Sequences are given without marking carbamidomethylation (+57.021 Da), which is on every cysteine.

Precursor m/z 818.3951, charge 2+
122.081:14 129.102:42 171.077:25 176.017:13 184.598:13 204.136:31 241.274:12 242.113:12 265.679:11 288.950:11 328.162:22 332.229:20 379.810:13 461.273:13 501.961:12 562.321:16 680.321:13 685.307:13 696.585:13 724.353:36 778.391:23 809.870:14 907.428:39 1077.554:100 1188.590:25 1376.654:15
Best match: TSAGNQGIESETEKGK (99%)
Modified residues: none
Precursor mass error: +0.5 ppm
Bonds covered: 9 of 15
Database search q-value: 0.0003
Ion assignments:
- y2, 204.14
- y3, 332.23
- y4, 461.27
- y5, 562.32
- y7, 778.39
- y8, 907.43
- y10, 1077.55
- y13, 1376.65
- y14^2, 724.35
- y1-H2O, 129.10
- y11-NH3, 1188.59
- y13-NH3^2, 680.32
- b2-H2O, 171.08
- b3-H2O, 242.11
- precursor-NH3^2, 809.87

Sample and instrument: Organisms in this study: Chlamydomonas reinhardtii and Saccharomyces cerevisiae. Recorded for this sample: material: cell lysate; medium: full medium with 2% glucose; extract: GFP-Trap co-immunoprecipitation, on-bead tryptic digest. Digest: trypsin. Tandem mass spectra were obtained on Q Exactive HF. Processing: isotope clusters collapsed and converted to charge 1; other peaks left as measured.